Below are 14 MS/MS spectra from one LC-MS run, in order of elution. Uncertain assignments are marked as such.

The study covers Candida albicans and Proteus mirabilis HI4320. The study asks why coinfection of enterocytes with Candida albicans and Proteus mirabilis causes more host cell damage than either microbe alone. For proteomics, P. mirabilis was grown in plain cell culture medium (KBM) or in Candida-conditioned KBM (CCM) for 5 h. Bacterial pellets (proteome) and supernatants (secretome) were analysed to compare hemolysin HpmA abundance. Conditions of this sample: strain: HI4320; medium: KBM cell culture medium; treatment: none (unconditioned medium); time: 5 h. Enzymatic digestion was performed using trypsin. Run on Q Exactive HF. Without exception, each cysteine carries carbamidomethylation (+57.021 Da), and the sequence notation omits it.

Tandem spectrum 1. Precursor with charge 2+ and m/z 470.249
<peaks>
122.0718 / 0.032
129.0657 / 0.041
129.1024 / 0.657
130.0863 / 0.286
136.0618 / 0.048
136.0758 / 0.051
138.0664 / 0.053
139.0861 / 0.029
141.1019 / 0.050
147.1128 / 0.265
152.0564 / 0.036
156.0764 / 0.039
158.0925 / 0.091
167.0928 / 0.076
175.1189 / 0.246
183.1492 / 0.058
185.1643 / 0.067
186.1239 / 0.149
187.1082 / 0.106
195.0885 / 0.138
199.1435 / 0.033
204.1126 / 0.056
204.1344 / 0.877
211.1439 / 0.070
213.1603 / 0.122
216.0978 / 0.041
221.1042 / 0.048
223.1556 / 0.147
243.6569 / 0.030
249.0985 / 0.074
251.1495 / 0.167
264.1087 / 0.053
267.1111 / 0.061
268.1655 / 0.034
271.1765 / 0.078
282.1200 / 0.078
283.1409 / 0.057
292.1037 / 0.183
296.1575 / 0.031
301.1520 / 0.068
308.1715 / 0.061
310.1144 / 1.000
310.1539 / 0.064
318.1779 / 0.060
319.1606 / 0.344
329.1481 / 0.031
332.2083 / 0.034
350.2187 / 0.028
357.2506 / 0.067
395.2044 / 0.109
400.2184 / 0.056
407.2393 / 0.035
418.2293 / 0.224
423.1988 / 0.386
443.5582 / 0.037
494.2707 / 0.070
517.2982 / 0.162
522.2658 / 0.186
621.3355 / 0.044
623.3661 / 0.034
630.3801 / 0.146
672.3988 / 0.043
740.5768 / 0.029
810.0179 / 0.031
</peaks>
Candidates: unidentified

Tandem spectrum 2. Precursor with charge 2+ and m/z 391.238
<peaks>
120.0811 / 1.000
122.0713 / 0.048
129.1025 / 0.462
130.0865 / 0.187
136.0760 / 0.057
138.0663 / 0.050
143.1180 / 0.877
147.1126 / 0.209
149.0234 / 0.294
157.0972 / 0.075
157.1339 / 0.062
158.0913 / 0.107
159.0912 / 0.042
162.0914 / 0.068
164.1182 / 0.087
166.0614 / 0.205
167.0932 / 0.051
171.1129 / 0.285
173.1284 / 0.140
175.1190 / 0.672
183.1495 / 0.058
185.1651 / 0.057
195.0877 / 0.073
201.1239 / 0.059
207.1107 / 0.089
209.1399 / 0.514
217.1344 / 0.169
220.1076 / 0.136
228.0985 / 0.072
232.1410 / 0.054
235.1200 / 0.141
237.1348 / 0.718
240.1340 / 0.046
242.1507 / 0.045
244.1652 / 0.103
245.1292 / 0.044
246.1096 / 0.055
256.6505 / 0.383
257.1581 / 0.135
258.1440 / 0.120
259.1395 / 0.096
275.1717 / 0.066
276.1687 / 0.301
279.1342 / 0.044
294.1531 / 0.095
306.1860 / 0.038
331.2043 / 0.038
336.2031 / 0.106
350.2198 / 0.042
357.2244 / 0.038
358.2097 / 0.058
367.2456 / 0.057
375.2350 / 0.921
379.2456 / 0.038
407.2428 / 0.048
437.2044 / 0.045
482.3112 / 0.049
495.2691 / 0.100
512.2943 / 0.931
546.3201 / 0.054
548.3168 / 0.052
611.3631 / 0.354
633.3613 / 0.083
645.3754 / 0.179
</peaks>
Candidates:
1) GLVHVTR (0.70)
Marked peaks:
<peaks>
120.0811 / 1.000 (unknown)
122.0713 / 0.048 (unknown)
129.1025 / 0.462 (unknown)
130.0865 / 0.187 (unknown)
136.0760 / 0.057 (unknown)
138.0663 / 0.050 (unknown)
143.1180 / 0.877 (a2)
147.1126 / 0.209 (unknown)
149.0234 / 0.294 (unknown)
157.0972 / 0.075 (unknown)
157.1339 / 0.062 (unknown)
158.0913 / 0.107 (y1-NH3)
159.0912 / 0.042 (unknown)
162.0914 / 0.068 (unknown)
164.1182 / 0.087 (unknown)
166.0614 / 0.205 (unknown)
167.0932 / 0.051 (unknown)
171.1129 / 0.285 (b2)
173.1284 / 0.140 (internal-VT-CO)
175.1190 / 0.672 (y1)
183.1495 / 0.058 (unknown)
185.1651 / 0.057 (unknown)
195.0877 / 0.073 (unknown)
201.1239 / 0.059 (internal-VT)
207.1107 / 0.089 (unknown)
209.1399 / 0.514 (internal-VH-CO)
217.1344 / 0.169 (unknown)
220.1076 / 0.136 (unknown)
228.0985 / 0.072 (unknown)
232.1410 / 0.054 (unknown)
235.1200 / 0.141 (unknown)
237.1348 / 0.718 (internal-VH)
240.1340 / 0.046 (unknown)
242.1507 / 0.045 (unknown)
244.1652 / 0.103 (unknown)
245.1292 / 0.044 (unknown)
246.1096 / 0.055 (unknown)
256.6505 / 0.383 (y4++)
257.1581 / 0.135 (unknown)
258.1440 / 0.120 (unknown)
259.1395 / 0.096 (y2-NH3)
275.1717 / 0.066 (unknown)
276.1687 / 0.301 (y2)
279.1342 / 0.044 (unknown)
294.1531 / 0.095 (unknown)
306.1860 / 0.038 (y5++)
331.2043 / 0.038 (unknown)
336.2031 / 0.106 (internal-VHV)
350.2198 / 0.042 (internal-LVH)
357.2244 / 0.038 (y3-H2O)
358.2097 / 0.058 (y3-NH3)
367.2456 / 0.057 (unknown)
375.2350 / 0.921 (y3)
379.2456 / 0.038 (a4)
407.2428 / 0.048 (b4)
437.2044 / 0.045 (unknown)
482.3112 / 0.049 (unknown)
495.2691 / 0.100 (y4-NH3)
512.2943 / 0.931 (y4)
546.3201 / 0.054 (unknown)
548.3168 / 0.052 (unknown)
611.3631 / 0.354 (y5)
633.3613 / 0.083 (unknown)
645.3754 / 0.179 (unknown)
</peaks>

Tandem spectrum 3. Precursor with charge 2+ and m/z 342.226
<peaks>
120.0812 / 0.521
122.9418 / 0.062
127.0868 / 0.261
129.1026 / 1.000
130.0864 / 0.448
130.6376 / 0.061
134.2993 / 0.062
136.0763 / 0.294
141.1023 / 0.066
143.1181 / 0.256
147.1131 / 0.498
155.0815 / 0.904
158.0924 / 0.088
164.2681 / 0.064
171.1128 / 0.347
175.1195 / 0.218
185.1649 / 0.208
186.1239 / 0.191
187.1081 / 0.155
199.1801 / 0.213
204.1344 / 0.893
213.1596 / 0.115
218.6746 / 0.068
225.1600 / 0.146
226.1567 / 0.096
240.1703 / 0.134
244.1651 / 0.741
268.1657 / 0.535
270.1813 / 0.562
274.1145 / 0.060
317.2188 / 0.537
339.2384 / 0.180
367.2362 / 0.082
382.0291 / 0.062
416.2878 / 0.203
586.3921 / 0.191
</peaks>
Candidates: unidentified

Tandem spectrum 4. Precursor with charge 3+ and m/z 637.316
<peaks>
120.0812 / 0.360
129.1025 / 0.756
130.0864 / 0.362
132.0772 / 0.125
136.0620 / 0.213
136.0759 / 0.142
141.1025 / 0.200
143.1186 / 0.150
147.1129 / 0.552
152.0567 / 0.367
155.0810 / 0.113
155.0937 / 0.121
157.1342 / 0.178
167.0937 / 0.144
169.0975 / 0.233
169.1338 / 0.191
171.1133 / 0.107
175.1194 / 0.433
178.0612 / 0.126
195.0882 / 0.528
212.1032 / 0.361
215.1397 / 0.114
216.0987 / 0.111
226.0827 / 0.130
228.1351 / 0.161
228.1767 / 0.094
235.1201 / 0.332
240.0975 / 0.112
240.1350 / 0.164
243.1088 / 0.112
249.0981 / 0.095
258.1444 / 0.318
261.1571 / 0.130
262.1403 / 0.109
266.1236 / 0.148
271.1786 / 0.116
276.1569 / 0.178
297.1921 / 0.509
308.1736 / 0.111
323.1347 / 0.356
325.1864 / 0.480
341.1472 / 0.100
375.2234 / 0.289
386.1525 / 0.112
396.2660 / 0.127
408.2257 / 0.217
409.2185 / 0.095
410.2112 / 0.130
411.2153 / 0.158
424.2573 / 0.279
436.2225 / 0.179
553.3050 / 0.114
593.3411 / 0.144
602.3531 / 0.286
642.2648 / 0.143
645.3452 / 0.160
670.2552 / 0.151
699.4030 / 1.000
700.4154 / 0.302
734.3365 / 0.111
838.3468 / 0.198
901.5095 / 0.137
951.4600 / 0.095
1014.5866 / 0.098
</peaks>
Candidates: none found

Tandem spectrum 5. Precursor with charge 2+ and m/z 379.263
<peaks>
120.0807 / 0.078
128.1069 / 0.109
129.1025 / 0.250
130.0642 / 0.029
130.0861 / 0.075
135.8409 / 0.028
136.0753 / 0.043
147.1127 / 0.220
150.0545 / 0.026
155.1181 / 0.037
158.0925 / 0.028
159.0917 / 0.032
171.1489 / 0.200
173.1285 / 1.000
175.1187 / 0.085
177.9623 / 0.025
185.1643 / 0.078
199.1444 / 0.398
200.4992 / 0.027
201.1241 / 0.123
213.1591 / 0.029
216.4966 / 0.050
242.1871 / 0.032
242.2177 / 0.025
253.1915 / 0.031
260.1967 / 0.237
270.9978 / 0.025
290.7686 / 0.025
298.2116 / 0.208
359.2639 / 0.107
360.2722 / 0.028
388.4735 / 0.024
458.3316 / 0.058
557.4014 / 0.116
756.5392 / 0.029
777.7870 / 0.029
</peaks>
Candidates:
1) TVVVVLK (0.90)
Marked peaks:
<peaks>
120.0807 / 0.078 (unknown)
128.1069 / 0.109 (unknown)
129.1025 / 0.250 (y1-H2O)
130.0642 / 0.029 (unknown)
130.0861 / 0.075 (y1-NH3)
135.8409 / 0.028 (unknown)
136.0753 / 0.043 (unknown)
147.1127 / 0.220 (y1)
150.0545 / 0.026 (unknown)
155.1181 / 0.037 (unknown)
158.0925 / 0.028 (unknown)
159.0917 / 0.032 (unknown)
171.1489 / 0.200 (internal-VV-CO)
173.1285 / 1.000 (a2)
175.1187 / 0.085 (unknown)
177.9623 / 0.025 (unknown)
185.1643 / 0.078 (internal-VL-CO)
199.1444 / 0.398 (internal-VV)
200.4992 / 0.027 (unknown)
201.1241 / 0.123 (b2)
213.1591 / 0.029 (internal-VL)
216.4966 / 0.050 (unknown)
242.1871 / 0.032 (y2-H2O)
242.2177 / 0.025 (unknown)
253.1915 / 0.031 (unknown)
260.1967 / 0.237 (y2)
270.9978 / 0.025 (unknown)
290.7686 / 0.025 (unknown)
298.2116 / 0.208 (internal-VVV)
359.2639 / 0.107 (y3)
360.2722 / 0.028 (unknown)
388.4735 / 0.024 (unknown)
458.3316 / 0.058 (y4)
557.4014 / 0.116 (y5)
756.5392 / 0.029 (unknown)
777.7870 / 0.029 (unknown)
</peaks>

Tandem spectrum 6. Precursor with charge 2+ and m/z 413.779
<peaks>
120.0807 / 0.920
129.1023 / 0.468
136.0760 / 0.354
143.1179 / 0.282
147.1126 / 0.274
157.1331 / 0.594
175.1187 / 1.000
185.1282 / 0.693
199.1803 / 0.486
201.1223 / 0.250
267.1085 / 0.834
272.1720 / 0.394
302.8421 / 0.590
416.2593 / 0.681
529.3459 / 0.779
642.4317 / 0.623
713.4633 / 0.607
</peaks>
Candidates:
1) LAIQLIR (0.85)
Marked peaks:
<peaks>
120.0807 / 0.920 (unknown)
129.1023 / 0.468 (unknown)
136.0760 / 0.354 (unknown)
143.1179 / 0.282 (unknown)
147.1126 / 0.274 (unknown)
157.1331 / 0.594 (a2)
175.1187 / 1.000 (y1)
185.1282 / 0.693 (b2)
199.1803 / 0.486 (unknown)
201.1223 / 0.250 (unknown)
267.1085 / 0.834 (unknown)
272.1720 / 0.394 (unknown)
302.8421 / 0.590 (unknown)
416.2593 / 0.681 (unknown)
529.3459 / 0.779 (y4)
642.4317 / 0.623 (y5)
713.4633 / 0.607 (y6)
</peaks>

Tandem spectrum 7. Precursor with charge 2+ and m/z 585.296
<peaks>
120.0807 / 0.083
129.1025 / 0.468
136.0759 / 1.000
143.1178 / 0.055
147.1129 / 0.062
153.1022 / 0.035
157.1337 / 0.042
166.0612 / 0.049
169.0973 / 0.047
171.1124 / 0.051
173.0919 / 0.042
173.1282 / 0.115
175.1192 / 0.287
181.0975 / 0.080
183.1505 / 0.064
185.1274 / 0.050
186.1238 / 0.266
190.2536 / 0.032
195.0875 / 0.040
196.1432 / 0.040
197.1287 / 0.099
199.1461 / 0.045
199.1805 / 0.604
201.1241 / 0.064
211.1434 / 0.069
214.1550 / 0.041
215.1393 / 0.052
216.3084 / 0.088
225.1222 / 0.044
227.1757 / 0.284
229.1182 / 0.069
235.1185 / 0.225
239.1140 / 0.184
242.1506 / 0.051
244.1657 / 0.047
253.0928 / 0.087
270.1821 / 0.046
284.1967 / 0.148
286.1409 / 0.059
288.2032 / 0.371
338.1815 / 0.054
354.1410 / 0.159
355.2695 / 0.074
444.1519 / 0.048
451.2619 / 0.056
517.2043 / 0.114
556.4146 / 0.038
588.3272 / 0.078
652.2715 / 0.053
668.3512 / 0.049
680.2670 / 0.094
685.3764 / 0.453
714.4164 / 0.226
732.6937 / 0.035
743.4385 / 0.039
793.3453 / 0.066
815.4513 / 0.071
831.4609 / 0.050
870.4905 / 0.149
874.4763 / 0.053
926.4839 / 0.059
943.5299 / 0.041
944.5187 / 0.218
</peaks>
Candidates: none found

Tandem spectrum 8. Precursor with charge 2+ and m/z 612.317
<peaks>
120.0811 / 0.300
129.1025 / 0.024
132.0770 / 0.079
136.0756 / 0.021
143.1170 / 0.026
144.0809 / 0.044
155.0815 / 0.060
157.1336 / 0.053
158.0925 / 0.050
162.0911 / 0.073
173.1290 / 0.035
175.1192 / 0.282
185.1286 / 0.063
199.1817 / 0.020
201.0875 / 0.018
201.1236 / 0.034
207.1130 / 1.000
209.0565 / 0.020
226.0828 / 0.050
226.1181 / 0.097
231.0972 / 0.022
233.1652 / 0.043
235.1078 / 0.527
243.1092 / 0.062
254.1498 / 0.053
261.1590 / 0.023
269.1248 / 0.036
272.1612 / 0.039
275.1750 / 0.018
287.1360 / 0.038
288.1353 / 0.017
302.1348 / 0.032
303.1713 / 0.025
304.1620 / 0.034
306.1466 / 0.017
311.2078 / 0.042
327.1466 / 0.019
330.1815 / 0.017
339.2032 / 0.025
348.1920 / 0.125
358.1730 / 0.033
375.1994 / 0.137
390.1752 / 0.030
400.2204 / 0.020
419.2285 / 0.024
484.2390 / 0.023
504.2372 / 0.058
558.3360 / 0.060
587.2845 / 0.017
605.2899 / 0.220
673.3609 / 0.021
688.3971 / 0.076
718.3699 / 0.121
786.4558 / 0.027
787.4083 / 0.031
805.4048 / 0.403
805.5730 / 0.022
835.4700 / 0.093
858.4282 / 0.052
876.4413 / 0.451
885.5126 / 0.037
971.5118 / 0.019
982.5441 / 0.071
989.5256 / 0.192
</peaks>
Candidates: not identified

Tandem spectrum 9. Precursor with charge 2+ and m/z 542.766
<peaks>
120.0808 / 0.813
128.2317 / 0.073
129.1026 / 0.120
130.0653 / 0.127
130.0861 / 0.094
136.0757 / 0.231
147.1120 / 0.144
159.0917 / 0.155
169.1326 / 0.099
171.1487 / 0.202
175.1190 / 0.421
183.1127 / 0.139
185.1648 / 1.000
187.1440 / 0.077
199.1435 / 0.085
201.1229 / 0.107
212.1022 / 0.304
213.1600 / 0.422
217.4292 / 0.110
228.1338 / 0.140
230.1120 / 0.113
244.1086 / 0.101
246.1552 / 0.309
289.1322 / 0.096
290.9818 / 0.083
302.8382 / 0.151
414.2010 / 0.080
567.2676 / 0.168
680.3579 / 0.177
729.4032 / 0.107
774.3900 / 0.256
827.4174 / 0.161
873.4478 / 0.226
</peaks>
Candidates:
1) QEFLNFMR (0.85)
Marked peaks:
<peaks>
120.0808 / 0.813 (immonium F)
128.2317 / 0.073 (unknown)
129.1026 / 0.120 (unknown)
130.0653 / 0.127 (unknown)
130.0861 / 0.094 (unknown)
136.0757 / 0.231 (unknown)
147.1120 / 0.144 (unknown)
159.0917 / 0.155 (unknown)
169.1326 / 0.099 (unknown)
171.1487 / 0.202 (unknown)
175.1190 / 0.421 (y1)
183.1127 / 0.139 (unknown)
185.1648 / 1.000 (unknown)
187.1440 / 0.077 (unknown)
199.1435 / 0.085 (unknown)
201.1229 / 0.107 (unknown)
212.1022 / 0.304 (unknown)
213.1600 / 0.422 (unknown)
217.4292 / 0.110 (unknown)
228.1338 / 0.140 (unknown)
230.1120 / 0.113 (a2)
244.1086 / 0.101 (unknown)
246.1552 / 0.309 (unknown)
289.1322 / 0.096 (y2-NH3)
290.9818 / 0.083 (unknown)
302.8382 / 0.151 (unknown)
414.2010 / 0.080 (unknown)
567.2676 / 0.168 (y4)
680.3579 / 0.177 (y5)
729.4032 / 0.107 (unknown)
774.3900 / 0.256 (unknown)
827.4174 / 0.161 (y6)
873.4478 / 0.226 (unknown)
</peaks>

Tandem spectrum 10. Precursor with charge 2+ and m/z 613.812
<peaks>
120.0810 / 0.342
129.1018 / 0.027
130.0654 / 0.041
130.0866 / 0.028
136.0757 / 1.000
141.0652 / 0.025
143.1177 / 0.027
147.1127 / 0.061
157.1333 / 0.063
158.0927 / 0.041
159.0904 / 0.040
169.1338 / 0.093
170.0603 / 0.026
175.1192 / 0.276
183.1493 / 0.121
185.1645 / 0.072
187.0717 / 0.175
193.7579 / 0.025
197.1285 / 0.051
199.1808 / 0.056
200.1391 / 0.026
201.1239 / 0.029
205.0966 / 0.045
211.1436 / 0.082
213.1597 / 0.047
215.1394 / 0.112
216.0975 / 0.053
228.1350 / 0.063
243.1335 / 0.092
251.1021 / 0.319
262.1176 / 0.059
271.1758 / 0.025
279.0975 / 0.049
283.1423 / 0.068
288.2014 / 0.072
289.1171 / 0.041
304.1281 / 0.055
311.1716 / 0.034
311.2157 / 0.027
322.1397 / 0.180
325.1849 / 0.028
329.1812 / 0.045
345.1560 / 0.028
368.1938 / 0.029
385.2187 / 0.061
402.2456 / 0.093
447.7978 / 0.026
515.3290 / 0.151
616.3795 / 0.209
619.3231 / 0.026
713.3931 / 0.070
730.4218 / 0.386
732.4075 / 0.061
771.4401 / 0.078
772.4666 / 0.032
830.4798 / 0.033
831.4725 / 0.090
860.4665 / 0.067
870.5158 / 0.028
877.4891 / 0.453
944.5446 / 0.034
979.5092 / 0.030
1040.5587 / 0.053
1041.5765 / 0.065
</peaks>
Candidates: not identified

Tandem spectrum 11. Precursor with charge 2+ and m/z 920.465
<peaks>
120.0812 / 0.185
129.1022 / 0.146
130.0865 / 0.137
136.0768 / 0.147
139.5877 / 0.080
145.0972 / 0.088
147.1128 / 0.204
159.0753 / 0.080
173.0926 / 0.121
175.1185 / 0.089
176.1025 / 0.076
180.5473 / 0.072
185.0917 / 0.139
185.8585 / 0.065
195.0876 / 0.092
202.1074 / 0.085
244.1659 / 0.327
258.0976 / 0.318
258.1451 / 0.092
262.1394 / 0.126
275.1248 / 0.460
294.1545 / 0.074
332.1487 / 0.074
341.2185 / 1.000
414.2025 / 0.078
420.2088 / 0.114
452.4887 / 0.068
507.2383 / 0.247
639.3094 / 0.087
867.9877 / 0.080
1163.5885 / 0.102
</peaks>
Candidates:
1) HHGVLEFGTELISSADK (0.90)
Marked peaks:
<peaks>
120.0812 / 0.185 (immonium F)
129.1022 / 0.146 (y1-H2O)
130.0865 / 0.137 (y1-NH3)
136.0768 / 0.147 (unknown)
139.5877 / 0.080 (unknown)
145.0972 / 0.088 (unknown)
147.1128 / 0.204 (y1)
159.0753 / 0.080 (unknown)
173.0926 / 0.121 (unknown)
175.1185 / 0.089 (unknown)
176.1025 / 0.076 (unknown)
180.5473 / 0.072 (unknown)
185.0917 / 0.139 (unknown)
185.8585 / 0.065 (unknown)
195.0876 / 0.092 (unknown)
202.1074 / 0.085 (unknown)
244.1659 / 0.327 (unknown)
258.0976 / 0.318 (unknown)
258.1451 / 0.092 (unknown)
262.1394 / 0.126 (y2)
275.1248 / 0.460 (b2)
294.1545 / 0.074 (internal-HGV)
332.1487 / 0.074 (b3)
341.2185 / 1.000 (unknown)
414.2025 / 0.078 (unknown)
420.2088 / 0.114 (y4)
452.4887 / 0.068 (unknown)
507.2383 / 0.247 (y5)
639.3094 / 0.087 (unknown)
867.9877 / 0.080 (unknown)
1163.5885 / 0.102 (unknown)
</peaks>

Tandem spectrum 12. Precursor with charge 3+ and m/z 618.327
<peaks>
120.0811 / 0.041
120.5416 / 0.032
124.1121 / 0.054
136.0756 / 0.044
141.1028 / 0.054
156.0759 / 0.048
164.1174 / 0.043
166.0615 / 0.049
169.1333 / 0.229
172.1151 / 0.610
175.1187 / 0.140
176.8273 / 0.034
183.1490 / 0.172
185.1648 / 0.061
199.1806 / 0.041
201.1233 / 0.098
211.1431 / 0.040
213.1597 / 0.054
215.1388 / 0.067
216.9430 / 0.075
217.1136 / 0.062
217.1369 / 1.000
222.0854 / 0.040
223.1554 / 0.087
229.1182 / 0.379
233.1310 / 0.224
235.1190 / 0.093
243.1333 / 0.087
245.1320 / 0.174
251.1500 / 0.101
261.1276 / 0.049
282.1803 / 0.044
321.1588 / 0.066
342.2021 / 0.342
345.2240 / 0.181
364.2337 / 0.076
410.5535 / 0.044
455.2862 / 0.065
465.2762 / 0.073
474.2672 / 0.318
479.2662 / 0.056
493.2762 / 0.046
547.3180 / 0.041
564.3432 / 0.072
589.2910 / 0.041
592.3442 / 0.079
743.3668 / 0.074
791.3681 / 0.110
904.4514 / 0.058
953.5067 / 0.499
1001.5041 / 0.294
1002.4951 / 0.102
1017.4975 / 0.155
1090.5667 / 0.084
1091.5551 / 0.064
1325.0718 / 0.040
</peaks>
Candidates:
1) HLIDIKNWQPTSSASR (0.75)
Marked peaks:
<peaks>
120.0811 / 0.041 (unknown)
120.5416 / 0.032 (unknown)
124.1121 / 0.054 (unknown)
136.0756 / 0.044 (unknown)
141.1028 / 0.054 (unknown)
156.0759 / 0.048 (unknown)
164.1174 / 0.043 (unknown)
166.0615 / 0.049 (unknown)
169.1333 / 0.229 (unknown)
172.1151 / 0.610 (unknown)
175.1187 / 0.140 (y1)
176.8273 / 0.034 (unknown)
183.1490 / 0.172 (unknown)
185.1648 / 0.061 (unknown)
199.1806 / 0.041 (unknown)
201.1233 / 0.098 (unknown)
211.1431 / 0.040 (unknown)
213.1597 / 0.054 (unknown)
215.1388 / 0.067 (unknown)
216.9430 / 0.075 (unknown)
217.1136 / 0.062 (unknown)
217.1369 / 1.000 (unknown)
222.0854 / 0.040 (unknown)
223.1554 / 0.087 (a2)
229.1182 / 0.379 (unknown)
233.1310 / 0.224 (unknown)
235.1190 / 0.093 (unknown)
243.1333 / 0.087 (unknown)
245.1320 / 0.174 (unknown)
251.1500 / 0.101 (b2)
261.1276 / 0.049 (unknown)
282.1803 / 0.044 (unknown)
321.1588 / 0.066 (unknown)
342.2021 / 0.342 (unknown)
345.2240 / 0.181 (unknown)
364.2337 / 0.076 (b3)
410.5535 / 0.044 (unknown)
455.2862 / 0.065 (unknown)
465.2762 / 0.073 (unknown)
474.2672 / 0.318 (unknown)
479.2662 / 0.056 (unknown)
493.2762 / 0.046 (unknown)
547.3180 / 0.041 (unknown)
564.3432 / 0.072 (unknown)
589.2910 / 0.041 (unknown)
592.3442 / 0.079 (b5)
743.3668 / 0.074 (unknown)
791.3681 / 0.110 (unknown)
904.4514 / 0.058 (unknown)
953.5067 / 0.499 (unknown)
1001.5041 / 0.294 (unknown)
1002.4951 / 0.102 (unknown)
1017.4975 / 0.155 (unknown)
1090.5667 / 0.084 (unknown)
1091.5551 / 0.064 (unknown)
1325.0718 / 0.040 (unknown)
</peaks>

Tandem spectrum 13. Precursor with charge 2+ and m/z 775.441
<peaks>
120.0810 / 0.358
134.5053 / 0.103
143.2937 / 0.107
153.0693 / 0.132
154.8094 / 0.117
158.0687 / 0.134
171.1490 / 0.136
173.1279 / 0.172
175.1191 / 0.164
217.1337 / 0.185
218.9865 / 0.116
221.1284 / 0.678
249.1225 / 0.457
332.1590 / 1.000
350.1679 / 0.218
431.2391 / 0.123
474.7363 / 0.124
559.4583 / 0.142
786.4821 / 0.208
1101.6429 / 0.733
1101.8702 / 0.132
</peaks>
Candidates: unidentified

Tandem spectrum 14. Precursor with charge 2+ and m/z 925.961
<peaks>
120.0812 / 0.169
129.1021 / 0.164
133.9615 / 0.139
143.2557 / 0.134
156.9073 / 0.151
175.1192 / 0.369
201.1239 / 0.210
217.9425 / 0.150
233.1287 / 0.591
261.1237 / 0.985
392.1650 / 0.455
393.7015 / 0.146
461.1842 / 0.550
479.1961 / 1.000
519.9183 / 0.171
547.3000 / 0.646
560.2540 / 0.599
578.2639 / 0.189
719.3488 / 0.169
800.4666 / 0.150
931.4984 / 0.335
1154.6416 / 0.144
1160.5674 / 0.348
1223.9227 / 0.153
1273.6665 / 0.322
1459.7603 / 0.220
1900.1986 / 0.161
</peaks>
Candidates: no reliable match